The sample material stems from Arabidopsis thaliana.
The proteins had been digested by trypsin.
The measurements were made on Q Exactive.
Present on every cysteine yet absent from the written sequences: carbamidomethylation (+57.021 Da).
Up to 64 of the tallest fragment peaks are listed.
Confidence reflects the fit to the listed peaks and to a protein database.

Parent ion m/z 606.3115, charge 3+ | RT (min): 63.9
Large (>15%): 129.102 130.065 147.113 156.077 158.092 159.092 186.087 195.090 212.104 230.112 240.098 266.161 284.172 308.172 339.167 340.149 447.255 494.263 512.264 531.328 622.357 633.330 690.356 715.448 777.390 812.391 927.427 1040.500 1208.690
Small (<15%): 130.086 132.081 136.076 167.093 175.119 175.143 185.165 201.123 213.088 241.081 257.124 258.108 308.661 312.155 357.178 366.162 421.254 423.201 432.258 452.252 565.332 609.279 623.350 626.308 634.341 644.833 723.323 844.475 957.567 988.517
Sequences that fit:
#1 QEVLLGHLDWNPMHK [firm, 99%]
Modified residues: none
Theoretical neutral mass: 1815.9090 Da
Precursor mass error: +2.0 ppm
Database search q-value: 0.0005
Peaks accounted for: 129.10 is y1-H2O; 130.09 is y1-NH3; 147.11 is y1; 159.09 is imm(W); 212.10 is int(NP); 230.11 is a2; 240.10 is b2-H2O; 241.08 is b2-NH3; 258.11 is b2; 266.16 is y2-H2O; 284.17 is y2; 308.17 is int(LGH); 339.17 is b3-H2O; 340.15 is b3-NH3; 357.18 is b3; 366.16 is int(PMH); 421.25 is int(LLGH); 423.20 is int(GHLD); 452.25 is b4-H2O; 494.26 is b9-H2O++; 512.26 is y4; 565.33 is b5-H2O; 609.28 is y5-NH3; 622.36 is b6-H2O; 626.31 is y5; 812.39 is y6; 988.52 is b9-NH3; 1040.50 is y8